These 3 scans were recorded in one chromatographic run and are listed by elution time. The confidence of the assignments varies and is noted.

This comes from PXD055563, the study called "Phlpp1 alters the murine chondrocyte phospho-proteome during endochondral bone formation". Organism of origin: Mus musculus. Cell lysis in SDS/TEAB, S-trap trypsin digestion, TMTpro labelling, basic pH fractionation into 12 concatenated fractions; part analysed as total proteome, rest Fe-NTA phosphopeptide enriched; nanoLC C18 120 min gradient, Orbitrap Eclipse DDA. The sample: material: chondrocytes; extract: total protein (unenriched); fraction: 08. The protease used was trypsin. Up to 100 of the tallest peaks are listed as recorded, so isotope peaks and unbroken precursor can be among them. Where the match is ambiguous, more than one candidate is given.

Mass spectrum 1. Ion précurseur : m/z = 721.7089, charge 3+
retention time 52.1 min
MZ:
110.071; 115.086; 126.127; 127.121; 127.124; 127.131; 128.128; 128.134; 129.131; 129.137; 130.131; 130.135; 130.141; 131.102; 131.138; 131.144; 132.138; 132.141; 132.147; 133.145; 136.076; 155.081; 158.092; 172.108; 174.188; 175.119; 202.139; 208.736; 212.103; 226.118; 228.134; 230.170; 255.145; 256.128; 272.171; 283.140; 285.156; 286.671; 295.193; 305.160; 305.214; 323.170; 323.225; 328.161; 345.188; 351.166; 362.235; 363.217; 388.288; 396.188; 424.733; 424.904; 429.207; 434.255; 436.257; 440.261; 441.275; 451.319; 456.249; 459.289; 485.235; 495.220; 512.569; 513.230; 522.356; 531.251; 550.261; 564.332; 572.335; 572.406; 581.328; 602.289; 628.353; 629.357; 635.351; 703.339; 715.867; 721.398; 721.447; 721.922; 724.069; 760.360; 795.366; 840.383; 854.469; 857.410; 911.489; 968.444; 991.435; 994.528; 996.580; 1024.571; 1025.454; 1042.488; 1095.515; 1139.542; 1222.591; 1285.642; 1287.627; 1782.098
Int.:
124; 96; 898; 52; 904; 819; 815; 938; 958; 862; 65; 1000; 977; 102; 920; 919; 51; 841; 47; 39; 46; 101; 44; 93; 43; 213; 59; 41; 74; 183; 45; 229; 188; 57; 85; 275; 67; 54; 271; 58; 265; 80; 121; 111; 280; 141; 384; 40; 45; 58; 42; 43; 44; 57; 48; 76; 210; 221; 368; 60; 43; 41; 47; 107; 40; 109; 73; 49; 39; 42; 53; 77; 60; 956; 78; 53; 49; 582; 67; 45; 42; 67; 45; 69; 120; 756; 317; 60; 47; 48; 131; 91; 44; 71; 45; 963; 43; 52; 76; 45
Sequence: (tmtpro)-GPP(ox)GPQGLPGQPGTAGEP(ox)GR (75%)
What each peak is:
175.12  y1
345.19  y3
531.25  y5
602.29  y6
703.34  y7
760.36  y8
857.41  y9
429.21  y9++
1042.49  y11
1139.54  y12
362.24  b1
459.29  b2
572.34  b3
629.36  b4
854.47  b6
911.49  b7
1024.57  b8
158.09  y1-NH3
328.16  y3-NH3
840.38  y9-NH3
968.44  y10-NH3
513.23  y11-NH3++
441.28  b2-H2O
996.58  a8
155.08  GP internal
226.12  PQ internal
256.13  PGT internal
283.14  GPQ internal
396.19  P(ox)GPQ internal
550.26  PP(ox)GPQG internal
305.21  cleaved tag
126.13  reporter
127.12  reporter
127.12  reporter
127.13  reporter
128.13  reporter
128.13  reporter
129.13  reporter
129.14  reporter
130.13  reporter
130.14  reporter
130.14  reporter
131.14  reporter
131.14  reporter
132.14  reporter
132.14  reporter
132.15  reporter
133.15  reporter

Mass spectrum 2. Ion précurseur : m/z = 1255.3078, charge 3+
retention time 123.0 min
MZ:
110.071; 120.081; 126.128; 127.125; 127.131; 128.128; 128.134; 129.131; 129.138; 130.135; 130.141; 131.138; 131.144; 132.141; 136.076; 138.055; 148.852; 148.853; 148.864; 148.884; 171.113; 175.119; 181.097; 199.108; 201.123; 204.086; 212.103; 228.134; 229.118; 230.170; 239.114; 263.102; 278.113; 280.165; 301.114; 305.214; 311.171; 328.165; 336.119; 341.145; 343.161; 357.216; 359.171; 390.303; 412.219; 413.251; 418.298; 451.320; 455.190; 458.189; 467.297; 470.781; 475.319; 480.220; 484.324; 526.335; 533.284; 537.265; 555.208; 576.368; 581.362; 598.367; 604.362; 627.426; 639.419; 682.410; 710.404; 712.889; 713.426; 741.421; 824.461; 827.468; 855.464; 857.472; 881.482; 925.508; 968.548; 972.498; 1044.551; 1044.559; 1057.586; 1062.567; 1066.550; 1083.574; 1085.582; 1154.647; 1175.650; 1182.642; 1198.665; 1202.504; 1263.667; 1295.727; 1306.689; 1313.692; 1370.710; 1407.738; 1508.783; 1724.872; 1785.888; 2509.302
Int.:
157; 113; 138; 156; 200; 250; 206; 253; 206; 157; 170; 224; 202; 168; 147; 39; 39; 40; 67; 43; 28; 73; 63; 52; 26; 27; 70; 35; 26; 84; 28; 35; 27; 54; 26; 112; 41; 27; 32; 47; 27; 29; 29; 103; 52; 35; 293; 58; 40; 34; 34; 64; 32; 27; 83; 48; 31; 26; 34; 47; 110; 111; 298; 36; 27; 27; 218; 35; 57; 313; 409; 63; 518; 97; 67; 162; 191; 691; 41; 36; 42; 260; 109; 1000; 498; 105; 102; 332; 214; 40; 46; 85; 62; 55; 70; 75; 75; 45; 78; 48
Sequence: (tmtpro)-LYEFDLIN(deam)GYFPTVNYTTMIHTPENPVIR as its M+1 isotope (90%)
Theoretical neutral mass: 3761.8976 Da
Bond coverage: 20 of 28
What each peak is:
175.12  y1
484.32  y4
598.37  y5
824.46  y7
925.51  y8
1062.57  y9
1175.65  y10
1306.69  y11
1407.74  y12
1508.78  y13
1785.89  y15
418.30  b1
581.36  b2
710.40  b3
857.47  b4
972.50  b5
1085.58  b6
1198.67  b7
1313.69  b8
1370.71  b9
467.30  y4-NH3
1044.56  y9-H2O
390.30  a1
682.41  a3
1057.59  a6
171.11  PT-CO internal
181.10  PT-H2O internal
199.11  PT internal
201.12  TV internal
212.10  NP internal
229.12  DL internal
239.11  HT internal
263.10  FD internal
278.11  NY internal
311.17  NPV internal
336.12  N(deam)GY internal
341.15  PEN internal
412.22  PTVN internal
537.27  PENPV internal
555.21  YEFD internal
110.07  imm(H)
120.08  imm(F)
136.08  imm(Y)
305.21  cleaved tag
126.13  reporter
127.13  reporter
127.13  reporter
128.13  reporter
128.13  reporter
129.13  reporter
129.14  reporter
130.14  reporter
130.14  reporter
131.14  reporter
131.14  reporter
132.14  reporter

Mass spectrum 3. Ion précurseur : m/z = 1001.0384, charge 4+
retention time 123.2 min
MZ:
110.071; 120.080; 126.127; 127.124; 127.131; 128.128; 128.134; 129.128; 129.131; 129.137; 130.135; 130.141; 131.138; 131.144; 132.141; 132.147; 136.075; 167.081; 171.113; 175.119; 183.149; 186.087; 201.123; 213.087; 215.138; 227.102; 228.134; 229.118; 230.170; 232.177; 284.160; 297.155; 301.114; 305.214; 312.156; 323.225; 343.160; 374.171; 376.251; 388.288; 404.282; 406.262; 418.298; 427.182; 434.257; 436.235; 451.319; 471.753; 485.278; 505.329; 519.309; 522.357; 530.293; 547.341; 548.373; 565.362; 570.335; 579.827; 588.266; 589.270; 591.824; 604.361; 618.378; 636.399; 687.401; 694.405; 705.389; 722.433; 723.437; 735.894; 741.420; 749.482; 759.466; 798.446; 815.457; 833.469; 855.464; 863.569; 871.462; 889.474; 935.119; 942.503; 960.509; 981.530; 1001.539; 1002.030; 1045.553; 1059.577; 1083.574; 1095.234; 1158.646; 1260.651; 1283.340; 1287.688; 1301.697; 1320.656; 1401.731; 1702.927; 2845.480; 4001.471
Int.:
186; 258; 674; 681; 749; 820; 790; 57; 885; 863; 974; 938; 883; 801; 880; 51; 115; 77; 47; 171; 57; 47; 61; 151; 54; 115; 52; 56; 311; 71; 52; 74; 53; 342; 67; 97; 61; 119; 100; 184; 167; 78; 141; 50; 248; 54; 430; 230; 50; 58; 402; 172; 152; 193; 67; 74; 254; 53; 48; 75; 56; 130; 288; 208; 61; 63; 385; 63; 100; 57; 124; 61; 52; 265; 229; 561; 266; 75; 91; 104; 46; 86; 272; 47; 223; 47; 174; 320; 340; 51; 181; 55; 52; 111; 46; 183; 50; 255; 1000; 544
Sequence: (tmtpro)-ELSAQPEVHRFALPVLHGFITM(ox)HSC(cam)SINGK(tmtpro) as its M+1 isotope (30%) / (tmtpro)-ELSAQPEVHRFALPVLHGFITMH(ox)SC(cam)SINGK(tmtpro) as its M+1 isotope (5%) / (tmtpro)-ELSAQPEVHRFALP(ox)VLHGFITMHSC(cam)SINGK(tmtpro) as its M+1 isotope (5%) / (tmtpro)-ELSAQPEVH(ox)RFALPVLHGFITMHSC(cam)SINGK(tmtpro) as its M+1 isotope (5%)
What each peak is under the best match:
451.32  y1
434.26  b1
547.34  b2
833.47  b5
687.40  b4-H2O
815.46  b5-H2O
406.26  a1
297.16  AQP internal
110.07  imm(H)
120.08  imm(F)
305.21  cleaved tag
126.13  reporter
127.12  reporter
127.13  reporter
128.13  reporter
128.13  reporter
129.13  reporter
129.13  reporter
129.14  reporter
130.14  reporter
130.14  reporter
131.14  reporter
131.14  reporter
132.14  reporter
132.15  reporter